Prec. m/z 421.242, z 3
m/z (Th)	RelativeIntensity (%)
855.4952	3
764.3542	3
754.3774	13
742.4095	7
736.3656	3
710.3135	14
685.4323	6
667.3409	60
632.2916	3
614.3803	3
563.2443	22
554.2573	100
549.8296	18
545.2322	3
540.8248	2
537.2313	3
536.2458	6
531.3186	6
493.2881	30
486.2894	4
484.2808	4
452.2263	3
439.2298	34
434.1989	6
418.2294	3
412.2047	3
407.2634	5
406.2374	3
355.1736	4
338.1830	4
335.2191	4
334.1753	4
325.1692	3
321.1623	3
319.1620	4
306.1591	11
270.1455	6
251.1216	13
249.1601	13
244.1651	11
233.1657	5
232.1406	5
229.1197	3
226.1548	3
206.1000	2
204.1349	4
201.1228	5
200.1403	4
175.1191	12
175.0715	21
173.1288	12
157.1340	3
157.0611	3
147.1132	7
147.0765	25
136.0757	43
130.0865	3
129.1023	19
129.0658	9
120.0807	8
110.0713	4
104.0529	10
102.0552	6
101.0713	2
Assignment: YLGDKAKELPK
Match confidence: fairly confident, 90%
PTMs: none
Calculated mass: 1260.7078 Da
Share of listed intensity explained: 27%
Backbone bonds with an ion: 9 of 10
From protein: FIST C domain-containing protein (Celly_1238, F0RGN7)
Protein positions: 226-236
Organism: Cellulophaga lytica
Neutral mass: 1260.704 Da
Order not fixed by the main ion series: E8-L9
Peak identities:
E immonium: 102.0552
y1-H2O: 129.1023
y1-NH3: 130.0865
Y immonium: 136.0757
y1: 147.1132
y2-H2O: 226.1548
y2: 244.1651
a2: 249.1601
b3: 334.1753
y7^2: 407.2634
y9-H2O^2: 484.2808
y4: 486.2894
y9^2: 493.2881
y10-H2O^2: 540.8248
y10^2: 549.8296
y5: 614.3803
y6: 685.4323
Probable co-eluting peptide: SSIDTYR, charge 2, m/z 421.21; its peaks: b2 175.0715, y1 175.1191, y2 338.1830, y3 439.2298, y4 554.2573, y5 667.3409, y6 754.3774

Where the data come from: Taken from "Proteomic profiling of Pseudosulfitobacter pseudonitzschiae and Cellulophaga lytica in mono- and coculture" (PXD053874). The study's record names Cellulophaga lytica and Pseudosulfitobacter pseudonitzschiae. Sample conditions: material: cells from agar colonies; medium: RMAR agar (1.2% agar). The protease used was trypsin. The peptide ions were fragmented by HCD; the mass spectrometer was Orbitrap Exploris 480.